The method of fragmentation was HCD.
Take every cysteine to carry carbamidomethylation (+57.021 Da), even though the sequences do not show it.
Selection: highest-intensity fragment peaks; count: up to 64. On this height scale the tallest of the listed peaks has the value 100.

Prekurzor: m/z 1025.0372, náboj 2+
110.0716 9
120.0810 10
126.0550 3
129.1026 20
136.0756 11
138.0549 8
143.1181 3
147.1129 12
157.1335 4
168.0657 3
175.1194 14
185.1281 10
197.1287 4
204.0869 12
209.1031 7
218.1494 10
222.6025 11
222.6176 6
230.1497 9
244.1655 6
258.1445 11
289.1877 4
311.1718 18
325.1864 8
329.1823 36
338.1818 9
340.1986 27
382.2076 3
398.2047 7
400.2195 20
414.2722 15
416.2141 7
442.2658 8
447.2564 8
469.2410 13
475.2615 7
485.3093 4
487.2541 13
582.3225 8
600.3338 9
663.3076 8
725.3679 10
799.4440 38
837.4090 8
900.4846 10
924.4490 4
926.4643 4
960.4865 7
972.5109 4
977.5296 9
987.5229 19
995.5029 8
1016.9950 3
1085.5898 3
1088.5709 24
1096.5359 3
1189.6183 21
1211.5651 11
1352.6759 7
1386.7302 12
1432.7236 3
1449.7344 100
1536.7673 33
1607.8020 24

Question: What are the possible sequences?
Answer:
* AISGIASPYTTSTPNINSVR: 0.99

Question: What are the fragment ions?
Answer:
- 136.0756: Y immonium
- 157.1335: a2
- 175.1194: y1
- 185.1281: b2
- 244.1655: a3
- 258.1445: int ISG
- 311.1718: b4-18
- 325.1864: int PNI
- 329.1823: b4
- 414.2722: a5
- 442.2658: b5
- 475.2615: y4
- 582.3225: b7-18
- 600.3338: b7
- 725.3679: y13^2
- 799.4440: y7
- 900.4846: y8
- 987.5229: y9
- 1088.5709: y10
- 1189.6183: y11
- 1352.6759: y12
- 1449.7344: y13
- 1536.7673: y14
- 1607.8020: y15

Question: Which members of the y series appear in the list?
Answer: y1, y4, y7, y8, y9, y10, y11, y12, y13, y14 and y15.

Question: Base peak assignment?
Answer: m/z 1449.7344 is due to y13, that is, the last 13 residues (PYTTSTPNINSVR), charge 1+.

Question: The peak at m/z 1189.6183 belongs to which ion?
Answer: Peak at m/z 1189.6183, assigned y11: the last 11 residues (TTSTPNINSVR), charge 1+.